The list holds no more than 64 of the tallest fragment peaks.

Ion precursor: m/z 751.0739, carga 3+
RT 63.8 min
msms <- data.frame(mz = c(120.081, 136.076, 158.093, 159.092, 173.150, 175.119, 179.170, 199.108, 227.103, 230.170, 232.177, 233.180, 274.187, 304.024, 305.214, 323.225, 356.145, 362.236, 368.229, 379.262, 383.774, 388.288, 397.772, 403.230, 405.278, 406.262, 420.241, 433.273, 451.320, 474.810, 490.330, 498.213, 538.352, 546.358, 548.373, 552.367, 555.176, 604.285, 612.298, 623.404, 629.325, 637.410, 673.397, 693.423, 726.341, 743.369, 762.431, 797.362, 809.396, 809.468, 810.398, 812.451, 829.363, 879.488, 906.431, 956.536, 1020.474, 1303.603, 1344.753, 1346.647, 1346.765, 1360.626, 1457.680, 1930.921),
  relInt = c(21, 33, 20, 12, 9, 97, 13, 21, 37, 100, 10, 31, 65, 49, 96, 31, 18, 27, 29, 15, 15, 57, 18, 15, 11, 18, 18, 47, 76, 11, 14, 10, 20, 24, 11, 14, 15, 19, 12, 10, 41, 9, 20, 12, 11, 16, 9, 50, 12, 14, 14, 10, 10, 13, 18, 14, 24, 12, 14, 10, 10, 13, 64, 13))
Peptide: [TMTpro]-GK[TMTpro]PGPWNYNPEEVR
Estimated confidence: 0.99
Formula: C90[13C]14H157N23[15N]4O28 | Bond coverage: 11 of 13 | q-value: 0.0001 | Protein match: Type I iodothyronine deiodinase (Dio1, P24389) | Organism: Rattus norvegicus | Observed mass: 2250.200 Da | Residues the ladder does not order: P5-W6, P10-E11
Assigned peaks:
m/z 136.076: imm Y
m/z 158.093: y1-NH3
m/z 159.092: imm W
m/z 175.119: y1
m/z 274.187: y2
m/z 305.214: intact tag
m/z 356.145: internal-PEE
m/z 362.236: b1
m/z 397.772: b2²⁺
m/z 403.230: y3
m/z 474.810: b4²⁺
m/z 612.298: y5-NH3
m/z 629.325: y5
m/z 673.397: b7²⁺
m/z 726.341: y6-NH3
m/z 743.369: y6
m/z 906.431: y7
m/z 1020.474: y8
m/z 1303.603: y10
m/z 1360.626: y11
m/z 1457.680: y12

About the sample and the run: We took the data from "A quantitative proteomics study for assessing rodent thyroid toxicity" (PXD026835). Biological source: Rattus norvegicus. Experimental condition: strain: Wistar (RjHan:WI), male; material: liver; fraction: 2. Proteolysis was carried out with trypsin. Tandem mass spectra were obtained on Q Exactive HF by means of HCD fragmentation.